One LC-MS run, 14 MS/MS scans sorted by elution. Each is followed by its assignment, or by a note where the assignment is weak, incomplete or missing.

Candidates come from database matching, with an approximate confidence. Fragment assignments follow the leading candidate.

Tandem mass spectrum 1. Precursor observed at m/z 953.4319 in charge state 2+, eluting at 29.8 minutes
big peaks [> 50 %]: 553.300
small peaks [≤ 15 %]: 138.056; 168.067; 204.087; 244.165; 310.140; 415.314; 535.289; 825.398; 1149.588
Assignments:
y2: 244.165
y5: 553.300
y5-H2O: 535.289
int(PPD): 310.140
Likeliest peptide: GNAEDASGSGSSAYVPPDPK
ID confidence: toss-up, 60%

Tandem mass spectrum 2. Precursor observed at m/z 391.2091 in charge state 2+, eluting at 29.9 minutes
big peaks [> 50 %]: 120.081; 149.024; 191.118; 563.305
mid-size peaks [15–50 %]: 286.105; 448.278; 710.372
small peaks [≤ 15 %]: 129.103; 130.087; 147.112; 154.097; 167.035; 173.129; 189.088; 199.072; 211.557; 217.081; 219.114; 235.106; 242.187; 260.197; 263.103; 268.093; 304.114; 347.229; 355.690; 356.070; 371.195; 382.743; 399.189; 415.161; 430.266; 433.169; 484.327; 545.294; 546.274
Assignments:
y1: 147.112
y2: 260.197
y3: 347.229
y4: 448.278
y5: 563.305
y6: 710.372
y6^2: 355.690
b2: 219.114
y1-H2O: 129.103
y1-NH3: 130.087
y2-H2O: 242.187
y4-H2O: 430.266
y5-H2O: 545.294
y5-NH3: 546.274
a2: 191.118
int(TS): 189.088
int(DT-H2O): 199.072
int(DT): 217.081
int(FD-CO): 235.106
int(FD): 263.103
int(DTS-H2O): 286.105
int(DTS): 304.114
immonium F: 120.081
Likeliest peptide: AFDTSLK
ID confidence: near certain, 99%
Modified residues: none; Protein: Oxidoreductase, aldo/keto reductase family (BruAb2_0178, Q579R2); Protein positions: 89-95; Residues whose order the peaks leave open: none

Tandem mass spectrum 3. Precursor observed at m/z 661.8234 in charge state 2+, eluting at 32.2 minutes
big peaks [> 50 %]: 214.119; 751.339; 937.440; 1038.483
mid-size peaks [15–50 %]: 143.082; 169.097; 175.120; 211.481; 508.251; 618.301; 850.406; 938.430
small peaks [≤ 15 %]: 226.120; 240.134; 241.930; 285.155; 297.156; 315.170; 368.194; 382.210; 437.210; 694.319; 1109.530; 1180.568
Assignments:
y1: 175.120
y4: 508.251
y6: 694.319
y7: 751.339
y8: 850.406
y9: 937.440
y10: 1038.483
y11: 1109.530
y12: 1180.568
b2: 143.082
b3: 214.119
b4: 285.155
b5-H2O: 368.194
Likeliest peptide: AAAATSVGADGFER
ID confidence: near certain, 99%
Modified residues: none; Protein: Inosine-5'-monophosphate dehydrogenase (guaB, Q577G1); Protein positions: 228-241; Residues whose order the peaks leave open: A9-D10, G11-E13

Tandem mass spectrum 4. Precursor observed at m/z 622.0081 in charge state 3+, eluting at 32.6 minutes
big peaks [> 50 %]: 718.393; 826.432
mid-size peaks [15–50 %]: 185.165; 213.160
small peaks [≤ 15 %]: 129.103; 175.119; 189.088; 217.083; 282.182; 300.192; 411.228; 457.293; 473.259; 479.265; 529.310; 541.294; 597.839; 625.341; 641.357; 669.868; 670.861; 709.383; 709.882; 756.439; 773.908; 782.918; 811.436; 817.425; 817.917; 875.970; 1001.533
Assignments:
y1: 175.119
y5: 529.310
y8: 811.436
y10^2: 541.294
y11^2: 597.839
y12^2: 641.357
y13^2: 669.868
y14^2: 718.393
y15^2: 782.918
y16^2: 826.432
y17^2: 875.970
b2: 213.160
b3: 300.192
y14-H2O^2: 709.383
y14-NH3^2: 709.882
y15-H2O^2: 773.908
y16-H2O^2: 817.425
y16-NH3^2: 817.917
b3-H2O: 282.182
b4-H2O: 411.228
a2: 185.165
int(SE-CO): 189.088
int(SE): 217.083
int(PGSINR): 625.341
Likeliest peptide: LVSEPGSINRPGQPGISR
ID confidence: near certain, 99%
Modified residues: none; Protein: D-alanyl-D-alanine carboxypeptidase (BruAb1_2011, Q57AM1); Protein positions: 334-351; Residues whose order the peaks leave open: N9-R10, P11-Q13, P14-S17

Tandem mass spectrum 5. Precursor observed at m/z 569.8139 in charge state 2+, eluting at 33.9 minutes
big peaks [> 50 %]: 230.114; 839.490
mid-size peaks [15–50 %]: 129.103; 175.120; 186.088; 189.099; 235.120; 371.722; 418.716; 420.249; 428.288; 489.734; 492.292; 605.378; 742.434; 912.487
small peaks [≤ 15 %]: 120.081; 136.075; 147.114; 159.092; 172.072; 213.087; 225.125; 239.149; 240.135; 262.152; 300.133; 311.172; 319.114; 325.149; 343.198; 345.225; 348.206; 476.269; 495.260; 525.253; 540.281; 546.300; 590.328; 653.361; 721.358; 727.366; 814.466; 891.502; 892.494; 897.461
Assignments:
y1: 175.120
y3: 345.225
y4: 492.292
y5: 605.378
y6: 742.434
y6^2: 371.722
y7: 839.490
y7^2: 420.249
b3: 172.072
b4: 300.133
int(GQ): 186.088
int(PH): 235.120
int(PHI): 348.206
immonium F: 120.081
Likeliest peptide: GGGQPHIFAVR
ID confidence: near certain, 99%
Modified residues: none; Protein: Cyclic beta 1-2 glucan synthetase (BruAb1_0108, Q57FR0); Protein positions: 1967-1977; Residues whose order the peaks leave open: A9-V10

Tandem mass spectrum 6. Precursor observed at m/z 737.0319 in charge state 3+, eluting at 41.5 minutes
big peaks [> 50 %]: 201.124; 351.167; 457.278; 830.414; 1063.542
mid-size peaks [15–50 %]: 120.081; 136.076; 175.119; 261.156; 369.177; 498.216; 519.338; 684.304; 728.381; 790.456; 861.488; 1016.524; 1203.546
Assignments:
y3: 261.156
y5: 457.278
y8: 790.456
y9: 861.488
y11: 1063.542
y17^2: 830.414
b4-H2O: 369.177
a2: 201.124
int(PAAEE): 498.216
immonium Y: 136.076
Likeliest peptide: EVASYPAAEEVSDAPVHPVGGK
ID confidence: very likely, 90%
Modified residues: none; Protein: ATP-dependent RNA helicase, DEAD/DEAH box family (BruAb1_0121, Q57FP7); Protein positions: 424-445; Residues whose order the peaks leave open: E1-Y5, P6-V11, S12-D13, P15-H17, P18-V19, G20-K22

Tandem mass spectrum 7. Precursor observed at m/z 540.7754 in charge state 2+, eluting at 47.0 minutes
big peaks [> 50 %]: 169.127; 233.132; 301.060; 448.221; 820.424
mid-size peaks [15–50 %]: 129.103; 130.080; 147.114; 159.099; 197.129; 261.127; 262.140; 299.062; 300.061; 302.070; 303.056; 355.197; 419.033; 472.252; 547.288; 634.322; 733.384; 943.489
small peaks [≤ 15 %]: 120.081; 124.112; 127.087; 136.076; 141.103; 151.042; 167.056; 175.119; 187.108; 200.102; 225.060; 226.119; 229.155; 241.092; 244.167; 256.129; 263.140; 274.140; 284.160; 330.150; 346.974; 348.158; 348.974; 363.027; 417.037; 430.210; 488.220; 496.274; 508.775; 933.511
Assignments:
y1: 147.114
y2: 262.140
y3: 448.221
y4: 547.288
y5: 634.322
y6: 733.384
y7: 820.424
y8: 933.511
b2: 261.127
b3: 348.158
y1-H2O: 129.103
y3-H2O: 430.210
b2-CH4SO: 197.129
b3-CH4SO: 284.160
b3-H2O: 330.150
a2: 233.132
prec-CH4SO^2: 508.775
int(SV): 187.108
int(SVS-H2O): 256.129
int(SVS): 274.140
Likeliest peptide: M[+15.9949]LSVSVWDK
ID confidence: near certain, 99%
Modified residues: oxidation on M1; Protein: Ribosome-recycling factor (frr, Q57CY0); Protein positions: 65-73; Residues whose order the peaks leave open: none

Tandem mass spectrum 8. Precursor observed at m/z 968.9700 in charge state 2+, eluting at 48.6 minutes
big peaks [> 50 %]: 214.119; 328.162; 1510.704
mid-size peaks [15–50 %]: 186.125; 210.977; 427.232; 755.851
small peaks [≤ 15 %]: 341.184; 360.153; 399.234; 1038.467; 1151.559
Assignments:
y8: 1038.467
y9: 1151.559
y12: 1510.704
y12^2: 755.851
b2: 214.119
b3: 328.162
b4: 427.232
a2: 186.125
a4: 399.234
Likeliest peptide: NVNVPFDIC[+57.0215]NQEMTKK
ID confidence: very likely, 90%
Modified residues: carbamidomethylation on C9; Protein: DNA-directed RNA polymerase subunit beta' (rpoC, Q57CP9); Protein positions: 584-599; Residues whose order the peaks leave open: N1-V2, P5-D7, C9-K16

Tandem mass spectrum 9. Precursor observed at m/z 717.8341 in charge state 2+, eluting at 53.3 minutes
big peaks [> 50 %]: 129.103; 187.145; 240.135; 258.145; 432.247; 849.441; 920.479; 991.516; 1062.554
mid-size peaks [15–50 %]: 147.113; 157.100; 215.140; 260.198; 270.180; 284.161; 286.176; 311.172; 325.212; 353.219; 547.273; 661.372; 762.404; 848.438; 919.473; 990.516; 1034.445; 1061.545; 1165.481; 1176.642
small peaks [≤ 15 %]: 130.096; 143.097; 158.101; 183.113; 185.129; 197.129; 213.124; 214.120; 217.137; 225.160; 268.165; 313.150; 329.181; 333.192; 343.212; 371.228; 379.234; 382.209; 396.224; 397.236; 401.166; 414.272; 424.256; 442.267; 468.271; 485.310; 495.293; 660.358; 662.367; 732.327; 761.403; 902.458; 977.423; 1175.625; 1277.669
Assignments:
y1: 147.113
y2: 333.192
y8: 977.423
y9: 1034.445
y10: 1165.481
b3: 270.180
a2: 129.103
Likeliest peptide: VGIMGGEDEDVWK
ID confidence: very likely, 90%
Modified residues: none; Protein: Lipoprotein (BruAb2_0273, Q579H7); Protein positions: 44-56; Residues whose order the peaks leave open: V1-I3, G6-V11
Probable co-eluting peptide: GVTLAAASTLDGDLK (2+), giving b3 258.145, y2 260.198, b4 371.228, y4 432.247, b5 442.267, y5 547.273, y6 660.358, y7 761.403, y8 848.438, y9 919.473, y10 990.516, y11 1061.545

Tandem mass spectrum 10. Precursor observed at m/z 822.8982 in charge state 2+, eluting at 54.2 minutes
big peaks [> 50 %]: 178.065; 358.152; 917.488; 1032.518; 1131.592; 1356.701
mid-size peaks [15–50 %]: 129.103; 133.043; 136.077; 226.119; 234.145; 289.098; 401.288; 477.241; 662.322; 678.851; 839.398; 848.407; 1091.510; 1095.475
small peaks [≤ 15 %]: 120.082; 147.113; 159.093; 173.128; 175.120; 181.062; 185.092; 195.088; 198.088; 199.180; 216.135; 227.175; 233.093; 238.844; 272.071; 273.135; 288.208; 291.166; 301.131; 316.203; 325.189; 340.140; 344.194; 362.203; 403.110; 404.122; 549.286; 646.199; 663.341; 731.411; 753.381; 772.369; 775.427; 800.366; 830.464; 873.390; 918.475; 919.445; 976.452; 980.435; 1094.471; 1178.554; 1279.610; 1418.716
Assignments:
y1: 175.120
y2: 288.208
y3: 401.288
y8: 917.488
y9: 1032.518
y10: 1131.592
y12: 1356.701
y12^2: 678.851
b2: 289.098
b2-NH3: 272.071
a1: 133.043
a3: 358.152
int(IL-CO): 199.180
int(QP): 226.119
int(IL): 227.175
int(PQV): 325.189
int(DGAC[+57.0215]): 404.122
Likeliest peptide: C[+57.0215]QPQVDGAC[+57.0215]LDILR
ID confidence: near certain, 99%
Modified residues: carbamidomethylation on C1 and carbamidomethylation on C9; Protein: Histidine ammonia-lyase (hutH, Q579E8); Protein positions: 284-297; Residues whose order the peaks leave open: C1-Q2, P3-Q4, G7-D11

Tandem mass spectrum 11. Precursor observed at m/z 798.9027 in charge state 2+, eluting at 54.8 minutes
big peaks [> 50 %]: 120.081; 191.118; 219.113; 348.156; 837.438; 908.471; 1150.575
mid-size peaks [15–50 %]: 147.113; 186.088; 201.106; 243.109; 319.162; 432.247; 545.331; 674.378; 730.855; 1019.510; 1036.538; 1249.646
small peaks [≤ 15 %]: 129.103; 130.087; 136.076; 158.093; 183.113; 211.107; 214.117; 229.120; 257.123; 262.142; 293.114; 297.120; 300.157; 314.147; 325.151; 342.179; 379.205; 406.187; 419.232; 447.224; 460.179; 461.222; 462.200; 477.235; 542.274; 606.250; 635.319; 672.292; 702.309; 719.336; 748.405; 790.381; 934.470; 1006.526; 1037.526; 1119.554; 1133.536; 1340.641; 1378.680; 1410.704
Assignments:
y1: 147.113
y2: 262.142
y3: 319.162
y4: 432.247
y5: 545.331
y6: 674.378
y7: 837.438
y8: 908.471
y9: 1036.538
y10: 1150.575
y11: 1249.646
y12: 1378.680
b2: 219.113
b3: 348.156
b4: 447.224
y1-H2O: 129.103
y1-NH3: 130.087
y9-NH3: 1019.510
b2-H2O: 201.106
a2: 191.118
a4: 419.232
prec-NH3^2: 790.381
int(EV-H2O): 211.107
int(VN): 214.117
int(EV): 229.120
int(NQ): 243.109
int(YE): 293.114
int(AEV): 300.157
int(NQA): 314.147
int(VNQ): 342.179
int(AYEI): 477.235
immonium F: 120.081
immonium Y: 136.076
Likeliest peptide: FAEVNQAYEIIGDK
ID confidence: near certain, 99%
Modified residues: none; Protein: Chaperone protein DnaJ, hypothetical (BruAb1_0441, Q57EU7); Protein positions: 45-58; Residues whose order the peaks leave open: F1-A2

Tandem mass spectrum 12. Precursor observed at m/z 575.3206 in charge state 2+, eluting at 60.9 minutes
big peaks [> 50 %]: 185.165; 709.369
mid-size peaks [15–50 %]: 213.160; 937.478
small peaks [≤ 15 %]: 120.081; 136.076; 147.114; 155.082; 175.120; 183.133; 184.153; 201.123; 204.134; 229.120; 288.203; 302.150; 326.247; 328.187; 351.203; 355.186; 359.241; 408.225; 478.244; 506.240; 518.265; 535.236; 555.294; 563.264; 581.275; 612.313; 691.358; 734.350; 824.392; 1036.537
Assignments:
y1: 147.114
y2: 204.134
y3: 351.203
y4: 408.225
y5: 555.294
y6: 612.313
y7: 709.369
y7^2: 355.186
y8: 824.392
y9: 937.478
y10: 1036.537
b2: 213.160
b3: 326.247
a2: 185.165
int(PG): 155.082
int(LD-CO): 201.123
int(LD): 229.120
int(PGF): 302.150
int(VLD): 328.187
int(PGFGF): 506.240
int(PGFGFG): 563.264
immonium F: 120.081
Likeliest peptide: IVLDPGFGFGK
ID confidence: near certain, 99%
Modified residues: none; Protein: Dihydropteroate synthase (folP, Q57DA1); Protein positions: 181-191; Residues whose order the peaks leave open: none

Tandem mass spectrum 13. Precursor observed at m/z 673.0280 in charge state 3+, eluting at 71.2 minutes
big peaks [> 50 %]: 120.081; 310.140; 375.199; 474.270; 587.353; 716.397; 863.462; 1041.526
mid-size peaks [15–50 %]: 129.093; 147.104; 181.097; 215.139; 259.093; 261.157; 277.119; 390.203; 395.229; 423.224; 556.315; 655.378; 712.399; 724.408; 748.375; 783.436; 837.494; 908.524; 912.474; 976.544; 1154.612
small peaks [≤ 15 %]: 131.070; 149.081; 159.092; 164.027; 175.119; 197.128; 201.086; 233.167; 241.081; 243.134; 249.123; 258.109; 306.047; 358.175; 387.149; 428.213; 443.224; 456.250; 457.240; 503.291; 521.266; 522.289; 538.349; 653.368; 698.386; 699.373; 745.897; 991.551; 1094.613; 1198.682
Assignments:
y3: 261.157
y4: 375.199
y5: 474.270
y6: 587.353
y7: 716.397
y8: 863.462
y9: 976.544
b5: 443.224
b6: 556.315
b7: 655.378
b8: 712.399
b9: 783.436
b10: 912.474
b11: 1041.526
b11^2: 521.266
b12: 1154.612
y4-NH3: 358.175
y5-NH3: 457.240
y7-H2O: 698.386
y7-NH3: 699.373
y8-H2O^2: 423.224
int(AE): 201.086
int(EL-CO): 215.139
int(EE-H2O): 241.081
int(EL): 243.134
int(FE-CO): 249.123
int(GAE): 258.109
int(EE): 259.093
int(FE): 277.119
int(GAEE): 387.149
int(ELF): 390.203
int(LFEI): 503.291
immonium F: 120.081
Likeliest peptide: KAGADIVGAEELFEIVNGGK
ID confidence: near certain, 99%
Modified residues: none; Protein: Large ribosomal subunit protein uL1 (rplA, Q57CP5); Protein positions: 89-108; Residues whose order the peaks leave open: K1-D5, G18-K20

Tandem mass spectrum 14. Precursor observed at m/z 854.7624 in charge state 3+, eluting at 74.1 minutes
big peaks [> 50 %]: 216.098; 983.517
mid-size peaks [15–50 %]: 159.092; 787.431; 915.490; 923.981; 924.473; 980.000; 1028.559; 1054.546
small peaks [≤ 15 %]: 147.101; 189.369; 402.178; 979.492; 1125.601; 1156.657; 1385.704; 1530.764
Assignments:
y7: 787.431
y8: 915.490
y16^2: 923.981
b2: 216.098
b3: 402.178
y17-NH3^2: 979.492
immonium W: 159.092
y17-NH3^2+i: 980.000
Likeliest peptide: SQWWQFAVEDEKLQGELEALR
ID confidence: very likely, 90%
Modified residues: none; Protein: DNA-directed RNA polymerase subunit beta (rpoB, Q57CP8); Protein positions: 1017-1037; Residues whose order the peaks leave open: S1-Q2, W4-Q5, F6-L13, G15-R21

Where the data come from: The sample is from Brucella abortus. Sample conditions: strain: 104-M; material: cells. The digestion used trypsin. The data come from Q Exactive.